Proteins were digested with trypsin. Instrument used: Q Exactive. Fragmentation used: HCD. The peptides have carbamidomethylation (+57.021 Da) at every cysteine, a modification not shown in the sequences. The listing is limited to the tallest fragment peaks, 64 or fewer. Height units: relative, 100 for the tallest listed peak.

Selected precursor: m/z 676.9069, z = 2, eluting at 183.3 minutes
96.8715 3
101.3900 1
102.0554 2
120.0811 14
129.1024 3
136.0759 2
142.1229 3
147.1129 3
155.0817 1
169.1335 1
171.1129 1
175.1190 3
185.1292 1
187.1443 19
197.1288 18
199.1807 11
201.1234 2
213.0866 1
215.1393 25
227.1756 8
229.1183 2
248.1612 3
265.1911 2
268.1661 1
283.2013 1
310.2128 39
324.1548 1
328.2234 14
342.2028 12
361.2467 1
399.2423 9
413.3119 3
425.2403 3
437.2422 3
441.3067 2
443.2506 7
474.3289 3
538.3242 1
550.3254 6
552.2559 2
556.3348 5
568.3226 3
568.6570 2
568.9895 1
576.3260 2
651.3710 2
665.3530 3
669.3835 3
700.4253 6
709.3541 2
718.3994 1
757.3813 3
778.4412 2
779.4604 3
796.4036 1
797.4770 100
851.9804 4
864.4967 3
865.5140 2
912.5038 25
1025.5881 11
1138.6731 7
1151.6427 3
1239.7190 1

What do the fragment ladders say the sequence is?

The precursor, m/z 676.9069 with charge state 2+, has neutral mass 1351.799 Da.

We read the y series from the C-terminus, starting from water plus a proton (19.018):
y1 147.1129: +128.0951 = K
y2 248.1612: +101.0483 = T
y3 361.2467: +113.0855 = L/I
y4 474.3289: +113.0822 = L/I
y6 700.4253: +226.0964 = a gap consistent with E + P
y7 797.4770: +97.0517 = P
y8 912.5038: +115.0268 = D
y9 1025.5881: +113.0843 = L/I
y10 1138.6731: +113.0850 = L/I
y11 1239.7190: +101.0459 = T
Remainder from the last y ion to MH+: 113.09 = L/I

For the b series, read from the N-terminus and start from a proton (1.007):
b2 215.1393: +214.1320 = a gap consistent with L/I + T
b3 328.2234: +113.0841 = L/I
b4 441.3067: +113.0833 = L/I
b5 556.3348: +115.0281 = D

These singly charged ions give only part of the sequence: LTLLDP{226.0964}LLTK. Any L could be I.

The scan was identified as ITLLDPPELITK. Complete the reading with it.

226.0964: PE, 226.095 by calculation
Calculated mass 1351.796 Da; observed 1351.799 Da.

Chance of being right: 0.99
Assignments:
147.11 y(1) +K
248.16 y(2) +T
361.25 y(3) +I
474.33 y(4) +L
700.43 y(6) +PE
797.48 y(7) +P
399.24 y(7)++
912.50 y(8) +D
1025.59 y(9) +L
1138.67 y(10) +L
1239.72 y(11) +T
215.14 b(2) +IT
328.22 b(3) +L
441.31 b(4) +L
556.33 b(5) +D
129.10 y(1)-H2O
342.20 y(6)-NH3++
779.46 y(7)-H2O
197.13 b(2)-H2O
310.21 b(3)-H2O
538.32 b(5)-H2O
187.14 a(2)
413.31 a(4)
199.18 int LL-CO
201.12 int LD-CO
213.09 int DP
227.18 int LL
229.12 int LD
324.15 int PPE
437.24 int PPEL
443.25 int TLLD
550.33 int PPELI
651.37 int PPELIT
102.06 immonium E